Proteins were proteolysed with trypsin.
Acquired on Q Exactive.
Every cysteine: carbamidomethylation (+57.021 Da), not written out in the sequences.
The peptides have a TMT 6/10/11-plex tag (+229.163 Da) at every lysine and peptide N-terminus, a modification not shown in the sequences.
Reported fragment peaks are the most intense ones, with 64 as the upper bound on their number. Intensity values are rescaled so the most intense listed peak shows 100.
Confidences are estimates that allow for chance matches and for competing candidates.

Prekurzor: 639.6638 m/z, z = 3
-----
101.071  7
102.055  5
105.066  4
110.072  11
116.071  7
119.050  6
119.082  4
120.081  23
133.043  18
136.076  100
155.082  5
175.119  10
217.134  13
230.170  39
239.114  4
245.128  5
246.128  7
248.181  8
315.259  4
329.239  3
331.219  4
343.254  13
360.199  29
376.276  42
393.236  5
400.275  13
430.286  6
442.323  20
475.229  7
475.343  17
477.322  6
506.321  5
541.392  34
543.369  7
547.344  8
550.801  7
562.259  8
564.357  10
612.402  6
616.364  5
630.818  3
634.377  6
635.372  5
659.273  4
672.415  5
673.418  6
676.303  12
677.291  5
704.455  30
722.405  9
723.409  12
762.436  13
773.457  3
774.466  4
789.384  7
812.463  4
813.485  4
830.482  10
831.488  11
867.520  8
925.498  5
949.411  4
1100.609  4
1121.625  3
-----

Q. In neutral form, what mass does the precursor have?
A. M = (m/z − 1.00728) × 3 = 1915.970 Da.

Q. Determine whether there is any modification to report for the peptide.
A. Yes; deamidation on N11.

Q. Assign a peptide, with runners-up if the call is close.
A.
- LVVYYTCLNSN(+0.98)GQR | firm, 99%

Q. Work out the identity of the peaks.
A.
immonium Q	101.071
immonium C(cam)	133.043
immonium Y	136.076
y1	175.119
cleaved tag	230.170
a1	315.259
b1	343.254
y3	360.199
b2	442.323
y4	475.229
b3	541.392
y5	562.259
y6-NH3	659.273
y6	676.303
b4	704.455
y7	789.384
b5	867.520
y8	949.411

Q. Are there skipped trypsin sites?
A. It has none.

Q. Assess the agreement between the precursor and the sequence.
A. m/z calculated: 639.6628. Resulting error: +1.6 ppm.